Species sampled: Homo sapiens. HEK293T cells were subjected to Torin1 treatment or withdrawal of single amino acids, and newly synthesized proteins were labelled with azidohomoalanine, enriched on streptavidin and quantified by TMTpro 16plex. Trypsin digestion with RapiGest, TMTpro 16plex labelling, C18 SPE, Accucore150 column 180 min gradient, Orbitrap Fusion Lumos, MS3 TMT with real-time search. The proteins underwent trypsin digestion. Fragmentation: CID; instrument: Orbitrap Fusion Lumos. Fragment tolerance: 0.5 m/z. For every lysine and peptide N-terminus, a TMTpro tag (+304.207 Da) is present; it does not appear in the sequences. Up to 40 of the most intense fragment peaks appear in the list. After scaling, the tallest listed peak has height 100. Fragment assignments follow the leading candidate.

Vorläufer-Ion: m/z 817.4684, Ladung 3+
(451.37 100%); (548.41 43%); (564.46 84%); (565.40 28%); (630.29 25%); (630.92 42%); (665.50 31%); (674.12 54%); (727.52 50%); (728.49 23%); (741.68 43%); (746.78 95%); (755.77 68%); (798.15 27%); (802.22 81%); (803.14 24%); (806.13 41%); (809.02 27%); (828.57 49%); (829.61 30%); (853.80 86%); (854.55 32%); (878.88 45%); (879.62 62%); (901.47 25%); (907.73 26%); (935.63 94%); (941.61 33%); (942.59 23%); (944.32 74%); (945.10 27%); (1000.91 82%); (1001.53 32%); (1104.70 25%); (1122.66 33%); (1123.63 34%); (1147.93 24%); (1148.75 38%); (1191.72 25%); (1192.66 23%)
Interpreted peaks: 451.37: y(1) | 564.46: y(2) | 727.52: y(3) | 828.57: y(4) | 941.61: y(5) | 1104.70: y(6) | 1191.72: y(7) | 1122.66: b(7) | 630.29: b(8)++ | 674.12: b(9)++ | 755.77: b(10)++ | 944.32: b(13)++ | 1000.91: b(14)++ | 565.40: y(2) 13C | 728.49: y(3) 13C | 829.61: y(4) 13C | 942.59: y(5) 13C | 1192.66: y(7) 13C
Hits: {"VSNLQYLHSYLTYIK": "99%"}
Modifications: only the fixed ones | Elemental formula: C103[13C]14H182N22[15N]4O30 | Mass error: -1.3 ppm | Explained intensity: 46% | Bond coverage: 8 of 14 | Protein match: Signal recognition particle subunit SRP68 (SRP68, Q9UHB9) | Position in protein: 373-387 | Observed mass: 2449.383 Da | Order not shown by the fragments: V1-L7